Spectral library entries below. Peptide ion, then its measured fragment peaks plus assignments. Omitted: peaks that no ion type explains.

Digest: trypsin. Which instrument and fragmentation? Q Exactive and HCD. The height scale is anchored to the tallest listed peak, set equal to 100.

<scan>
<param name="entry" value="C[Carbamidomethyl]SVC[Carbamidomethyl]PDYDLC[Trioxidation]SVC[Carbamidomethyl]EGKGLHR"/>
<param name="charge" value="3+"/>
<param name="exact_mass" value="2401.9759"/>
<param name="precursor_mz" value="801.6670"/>
<mz>175.1190 213.0878 220.0754 230.0596 248.0699 260.1059 312.1783 319.1436 329.1280 334.2042 347.1384 373.1170 376.1511 398.7251 425.2617 478.7405 479.1731 482.2835 491.1785 507.1669 528.2748 536.1805 571.7915 604.2629 610.3754 667.3992 703.8305 761.3386 796.4442 842.8740 900.3851 939.9152 948.9152 956.4737 1028.9363 1055.5480 1142.5742 1293.5653 1406.6564</mz>
<ab>29 11 36 37 45 9 30 8 100 14 59 12 8 7 7 58 9 59 42 18 19 8 40 28 12 59 17 7 25 19 10 7 86 63 38 27 32 32 16</ab>
<ann>"y1" "int. PD" "a2" "b2-H2O" "b2" "int. VC[Carbamidomethyl]" "y2" "a3" "b3-H2O" "y6^2+" "b3" "int. C[Carbamidomethyl]PD" "int. PDY" "y7^2+" "y3" "y8^2+" "a4" "y4" "int. PDYD" "b4" "y9^2+" "int. C[Carbamidomethyl]PDY" "y10^2+" "int. PDYDL" "y5" "y6" "y12^2+" "y13^2+" "y7" "y14^2+" "y15^2+" "y16-H2O^2+" "y16^2+" "y8" "y17^2+" "y9" "y10" "y11" "y12"</ann>
</scan>
Match confidence: highly likely

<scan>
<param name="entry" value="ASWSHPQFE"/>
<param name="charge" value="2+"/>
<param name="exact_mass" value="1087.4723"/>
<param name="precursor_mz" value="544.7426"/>
<mz>84.0451 102.0553 110.0716 120.0810 130.0503 131.0816 148.0606 159.0766 159.0916 197.1034 198.1240 225.0982 226.1192 235.1181 295.1285 373.1882 393.1639 411.1791 450.2105 502.2271 520.2429 536.2328 744.3259 794.3549 930.4101</mz>
<ab>16 13 80 52 10 100 30 40 61 9 5 10 42 8 18 12 7 21 7 8 27 6 12 13 13</ab>
<ann>"imm E-H2O" "imm E" "imm H" "imm F" "y1-H2O" "a2" "y1" "b2" "imm W" "int. SH-CO" "int. PQ-CO" "int. SH" "int. PQ" "int. HP" "y2" "int. PQF" "int. WSH-H2O" "int. WSH" "int. SHPQ" "y4-H2O" "y4" "precursor-NH3^2+" "y6" "b7" "y7"</ann>
</scan>
Match confidence: almost certain